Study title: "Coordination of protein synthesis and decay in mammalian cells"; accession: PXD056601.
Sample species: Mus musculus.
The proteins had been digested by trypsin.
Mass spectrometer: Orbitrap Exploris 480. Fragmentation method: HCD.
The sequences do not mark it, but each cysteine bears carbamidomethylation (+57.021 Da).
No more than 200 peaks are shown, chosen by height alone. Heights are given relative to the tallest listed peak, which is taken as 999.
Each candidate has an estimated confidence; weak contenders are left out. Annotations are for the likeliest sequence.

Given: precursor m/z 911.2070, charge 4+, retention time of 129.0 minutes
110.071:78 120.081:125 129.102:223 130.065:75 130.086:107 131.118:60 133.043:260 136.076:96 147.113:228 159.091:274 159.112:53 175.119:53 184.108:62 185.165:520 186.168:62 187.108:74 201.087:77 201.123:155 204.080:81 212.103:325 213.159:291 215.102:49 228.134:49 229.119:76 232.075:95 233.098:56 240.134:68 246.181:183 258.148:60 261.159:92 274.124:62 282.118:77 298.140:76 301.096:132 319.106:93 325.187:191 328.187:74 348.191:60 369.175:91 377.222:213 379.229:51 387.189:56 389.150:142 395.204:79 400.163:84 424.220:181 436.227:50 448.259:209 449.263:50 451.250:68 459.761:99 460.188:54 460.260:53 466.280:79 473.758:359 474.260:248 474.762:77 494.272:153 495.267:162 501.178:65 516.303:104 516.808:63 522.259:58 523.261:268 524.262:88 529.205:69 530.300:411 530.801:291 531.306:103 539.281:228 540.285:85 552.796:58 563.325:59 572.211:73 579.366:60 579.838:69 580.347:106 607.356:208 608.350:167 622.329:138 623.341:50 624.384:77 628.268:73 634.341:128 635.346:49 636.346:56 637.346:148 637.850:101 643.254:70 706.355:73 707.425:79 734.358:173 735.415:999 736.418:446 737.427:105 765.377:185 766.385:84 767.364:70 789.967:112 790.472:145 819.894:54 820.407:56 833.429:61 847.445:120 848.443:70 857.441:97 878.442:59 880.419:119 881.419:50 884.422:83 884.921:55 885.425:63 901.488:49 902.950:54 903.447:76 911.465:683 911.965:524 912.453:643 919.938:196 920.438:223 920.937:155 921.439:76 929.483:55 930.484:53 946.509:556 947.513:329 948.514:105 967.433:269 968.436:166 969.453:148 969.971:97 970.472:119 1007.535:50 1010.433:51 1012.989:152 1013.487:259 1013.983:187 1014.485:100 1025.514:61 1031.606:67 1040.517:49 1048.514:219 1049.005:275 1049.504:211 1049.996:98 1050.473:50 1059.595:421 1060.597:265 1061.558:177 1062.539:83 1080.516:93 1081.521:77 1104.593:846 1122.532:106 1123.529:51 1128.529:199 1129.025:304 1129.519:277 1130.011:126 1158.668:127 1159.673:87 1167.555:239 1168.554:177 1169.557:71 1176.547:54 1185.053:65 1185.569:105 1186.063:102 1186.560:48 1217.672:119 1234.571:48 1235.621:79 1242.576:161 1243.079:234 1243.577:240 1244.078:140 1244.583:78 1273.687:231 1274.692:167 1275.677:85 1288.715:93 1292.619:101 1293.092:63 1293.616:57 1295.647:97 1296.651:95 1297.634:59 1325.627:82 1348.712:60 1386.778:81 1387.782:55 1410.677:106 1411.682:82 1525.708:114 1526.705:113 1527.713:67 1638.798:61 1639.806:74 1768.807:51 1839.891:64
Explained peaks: b7 = 735.42, b9 = 946.51, a2 = 185.17, b7 13C = 736.42, b10 = 1059.60, b10(2+) = 530.30, b9(2+) = 473.76, b9 13C = 947.51, internal-PN = 212.10, y20(2+) 13C = 1129.03, b10(2+) 13C = 530.80, b2 = 213.16, y20(2+) 13C2 = 1129.52, W immonium = 159.09, y8 = 967.43, b10 13C = 1060.60, C(cam) immonium = 133.04, y18(2+) 13C = 1013.49, b9(2+) 13C = 474.26, y22(2+) 13C2 = 1243.58, y10 = 1167.56, y22(2+) 13C = 1243.08, b12 = 1273.69, y1 = 147.11, internal-PNLVD = 539.28, y16(2+) 13C = 920.44, y1-H2O = 129.10, y19(2+) = 1048.51, y3 = 377.22, y4 = 448.26, b6 = 607.36, y20(2+) = 1128.53, y16(2+) = 919.94, internal-PNL = 325.19, y18(2+) 13C2 = 1013.98, y6 = 765.38, y2 = 246.18, y10 13C = 1168.55, b12 13C = 1274.69, y8 13C = 968.44, y22(2+) = 1242.58, y16(2+) 13C2 = 920.94, internal-SI = 201.12, b5 = 494.27, y18(2+) = 1012.99, b12(2+) = 637.35, internal-DLC = 389.15, y22(2+) 13C3 = 1244.08, internal-CAS-H2O = 301.10, y5 = 634.34, b11 = 1158.67, y20(2+) 13C3 = 1130.01, y13 = 1525.71, y13 13C = 1526.71, y1-NH3 = 130.09, y12 = 1410.68, b9 13C2 = 948.51, b7 13C2 = 737.43, b10(2+) 13C2 = 531.31, b12(2+) 13C = 637.85, y18(2+) 13C3 = 1014.49, y11 = 1295.65, internal-CA = 232.08, y11 13C = 1296.65, internal-CAS = 319.11, y9 = 1080.52, b11 13C = 1159.67, internal-PNLVD 13C = 540.29, y6 13C = 766.39, y15(2+) = 884.42, y12 13C = 1411.68, b13 = 1386.78, internal-CA-CO = 204.08, internal-SGHL = 395.20, a7 = 707.43, a5 = 466.28, H immonium = 110.07, internal-SGH = 282.12, b9(2+) 13C2 = 474.76, internal-AE = 201.09, y9 13C = 1081.52, internal-DL = 229.12, y16(2+) 13C3 = 921.44, y14 13C = 1639.81, internal-VS = 187.11, internal-LVD = 328.19, y10 13C2 = 1169.56, b11(2+) = 579.84, y13 13C2 = 1527.71, a10 = 1031.61, y21(2+) = 1185.05, y15(2+) 13C2 = 885.43, internal-LC = 274.12, internal-PN-CO = 184.11, a2 13C = 186.17, y14 = 1638.80, a6 = 579.37, internal-SVAE = 387.19, y15(2+) 13C = 884.92, b13 13C = 1387.78, b9-NH3 = 929.48, y21-NH3(2+) = 1176.55, y14(2+) = 819.89, internal-DLCA = 460.19, b9-NH3 13C = 930.48, internal-VS-CO = 159.11, y4 13C = 449.26, internal-GHLQ = 436.23, internal-NL = 228.13, internal-VD = 215.10, y5 13C = 635.35
First choice: IVSGHLQPNLVDLCASVAELDDKSISDMWAMVK (near certain)
Intensity explained: 63%